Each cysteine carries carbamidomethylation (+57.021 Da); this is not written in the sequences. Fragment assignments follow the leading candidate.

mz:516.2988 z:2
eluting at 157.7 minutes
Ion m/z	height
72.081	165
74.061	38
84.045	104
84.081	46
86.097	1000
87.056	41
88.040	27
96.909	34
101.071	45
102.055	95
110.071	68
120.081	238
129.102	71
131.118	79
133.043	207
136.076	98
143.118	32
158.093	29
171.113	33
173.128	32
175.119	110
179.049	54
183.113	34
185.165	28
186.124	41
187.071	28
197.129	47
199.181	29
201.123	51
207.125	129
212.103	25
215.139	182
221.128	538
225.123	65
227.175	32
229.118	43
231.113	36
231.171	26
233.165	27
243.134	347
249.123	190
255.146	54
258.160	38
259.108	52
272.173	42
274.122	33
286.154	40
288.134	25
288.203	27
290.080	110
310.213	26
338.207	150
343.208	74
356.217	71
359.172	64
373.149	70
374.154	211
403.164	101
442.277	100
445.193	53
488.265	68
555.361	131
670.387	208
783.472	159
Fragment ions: 175.119 (y1+); 272.173 (y2+); 442.277 (y4+); 555.361 (y5+); 783.472 (y7+); 249.123 (b2+); 158.093 (y1-NH3+); 255.146 (y2-NH3+); 231.113 (b2-H2O+); 74.061 (a1+); 221.128 (a2+); 143.118 (int. LG-CO); 171.113 (int. LG); 199.181 (int. LL-CO); 201.123 (int. DL-CO); 227.175 (int. LL); 229.118 (int. DL); 86.097 (imm L/I); 88.040 (imm D); 120.081 (imm F)
Likeliest peptide: TFDLLGLPR (very likely); or TFLDLGLPR (long shot)
Molecular formula: C48H78N12O13
Calculated mass: 1030.5811 Da
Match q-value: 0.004
Residues the ladder does not order: T1-F2, D3-L4, G6-L7

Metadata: Protease for the digest: trypsin. MS/MS on Q Exactive, fragmentation by HCD.